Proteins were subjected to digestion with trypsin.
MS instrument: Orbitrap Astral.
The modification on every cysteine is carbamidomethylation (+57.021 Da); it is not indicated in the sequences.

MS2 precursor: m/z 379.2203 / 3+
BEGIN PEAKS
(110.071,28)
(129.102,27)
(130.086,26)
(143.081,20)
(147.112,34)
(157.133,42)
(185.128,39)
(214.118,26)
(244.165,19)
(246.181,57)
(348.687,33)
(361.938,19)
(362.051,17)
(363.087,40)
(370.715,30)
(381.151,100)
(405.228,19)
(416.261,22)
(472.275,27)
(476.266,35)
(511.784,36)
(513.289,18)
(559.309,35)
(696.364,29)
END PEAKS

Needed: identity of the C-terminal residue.
Lysine, i.e. K.

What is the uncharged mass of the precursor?
By the relation M = (m/z − 1.00728) × 3, M is 1134.639 Da.

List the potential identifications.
{"LAAALHSPEVK": "99%"}

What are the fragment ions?
246.181 y2+ | 157.133 a2+ | 185.128 b2+ | 511.784 y10++ | 559.309 y5+ | 476.266 y9++ | 147.112 y1+ | 348.687 y6++ | 696.364 y6+ | 110.071 Imm-H | 472.275 y4+ | 129.102 y1-H2O+ | 214.118 int(AAA) | 130.086 y1-NH3+ | 143.081 int(AA) | 405.228 y7++

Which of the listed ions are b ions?
b2.

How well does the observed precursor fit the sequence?
Expected m/z 379.2205; deviation -0.6 ppm.